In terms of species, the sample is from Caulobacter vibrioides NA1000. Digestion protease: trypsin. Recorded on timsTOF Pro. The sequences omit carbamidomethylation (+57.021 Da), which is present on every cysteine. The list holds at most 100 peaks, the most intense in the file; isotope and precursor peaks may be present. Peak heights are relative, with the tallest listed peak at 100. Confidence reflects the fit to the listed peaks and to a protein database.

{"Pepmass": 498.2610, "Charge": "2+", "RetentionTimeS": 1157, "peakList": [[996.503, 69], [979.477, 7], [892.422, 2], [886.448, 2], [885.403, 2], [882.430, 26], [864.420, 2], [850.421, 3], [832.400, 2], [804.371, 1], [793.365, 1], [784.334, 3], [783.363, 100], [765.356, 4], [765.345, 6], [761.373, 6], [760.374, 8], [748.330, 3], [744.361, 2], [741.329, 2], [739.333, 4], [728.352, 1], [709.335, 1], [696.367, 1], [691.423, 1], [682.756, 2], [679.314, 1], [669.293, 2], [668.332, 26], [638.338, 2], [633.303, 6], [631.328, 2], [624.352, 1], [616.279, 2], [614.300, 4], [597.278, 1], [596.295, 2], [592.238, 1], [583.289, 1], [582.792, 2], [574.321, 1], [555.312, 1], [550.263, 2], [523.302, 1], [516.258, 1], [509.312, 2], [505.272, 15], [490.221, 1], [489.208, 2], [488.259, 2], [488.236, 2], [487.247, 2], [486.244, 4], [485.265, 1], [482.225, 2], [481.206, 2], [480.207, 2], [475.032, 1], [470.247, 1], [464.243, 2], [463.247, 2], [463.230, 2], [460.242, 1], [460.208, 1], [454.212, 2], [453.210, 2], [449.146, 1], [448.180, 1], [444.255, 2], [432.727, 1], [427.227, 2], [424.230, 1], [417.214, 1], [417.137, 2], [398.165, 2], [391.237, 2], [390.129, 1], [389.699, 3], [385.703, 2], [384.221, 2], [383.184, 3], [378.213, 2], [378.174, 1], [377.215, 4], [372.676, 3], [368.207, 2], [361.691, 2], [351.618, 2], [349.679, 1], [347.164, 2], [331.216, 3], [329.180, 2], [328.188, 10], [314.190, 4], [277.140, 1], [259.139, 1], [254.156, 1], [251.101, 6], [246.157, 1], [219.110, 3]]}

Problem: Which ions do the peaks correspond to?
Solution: 377.215 y3, 505.272 y4, 668.332 y5, 783.363 y6, 882.430 y7, 328.188 b3, 259.139 y2-NH3, 765.356 y6-H2O, 383.184 y6-H2O++, 864.420 y7-H2O, 804.371 b7-NH3

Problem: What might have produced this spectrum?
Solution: LVDYQTTR
Chance of being right: 99%
Also possible: none found

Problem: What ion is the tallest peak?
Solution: m/z 783.363 is y6: the last 6 residues (DYQTTR), charge 1+.